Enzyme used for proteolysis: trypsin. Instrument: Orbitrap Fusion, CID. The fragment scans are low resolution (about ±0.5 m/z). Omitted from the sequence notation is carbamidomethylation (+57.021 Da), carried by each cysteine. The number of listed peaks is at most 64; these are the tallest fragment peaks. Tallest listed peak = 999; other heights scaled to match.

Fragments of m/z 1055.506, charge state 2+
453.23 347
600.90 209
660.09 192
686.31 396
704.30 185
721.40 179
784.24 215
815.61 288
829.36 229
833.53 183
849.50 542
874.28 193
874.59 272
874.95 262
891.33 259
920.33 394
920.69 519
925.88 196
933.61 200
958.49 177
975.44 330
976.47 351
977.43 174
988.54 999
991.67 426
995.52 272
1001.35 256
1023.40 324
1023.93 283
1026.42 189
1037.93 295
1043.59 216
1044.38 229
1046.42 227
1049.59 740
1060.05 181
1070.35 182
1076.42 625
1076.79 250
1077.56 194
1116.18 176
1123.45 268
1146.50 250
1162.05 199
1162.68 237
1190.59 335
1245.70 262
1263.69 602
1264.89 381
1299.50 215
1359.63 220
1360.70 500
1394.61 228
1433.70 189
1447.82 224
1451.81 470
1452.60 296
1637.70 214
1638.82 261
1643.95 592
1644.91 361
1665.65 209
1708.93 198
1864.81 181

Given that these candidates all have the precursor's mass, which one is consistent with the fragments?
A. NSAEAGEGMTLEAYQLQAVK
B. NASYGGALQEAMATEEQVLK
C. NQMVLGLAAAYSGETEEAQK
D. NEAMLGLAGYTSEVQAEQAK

A (NSAEAGEGMTLEAYQLQAVK).

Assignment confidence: almost certain, 99%
Ion assignments:
- 686.31: y6
- 829.36: b9-H2O
- 849.50: y7
- 920.69: y8
- 1043.59: b11-H2O
- 1044.38: b11-NH3
- 1046.42: p-H2O²⁺
- 1049.59: y9
- 1162.68: y10
- 1190.59: b12
- 1245.70: y11-H2O
- 1263.69: y11
- 1394.61: y12
- 1433.70: y13-H2O
- 1451.81: y13
- 1637.70: y15
- 1638.82: y15+i
- 1665.65: b16
- 1708.93: y16
- 1864.81: b18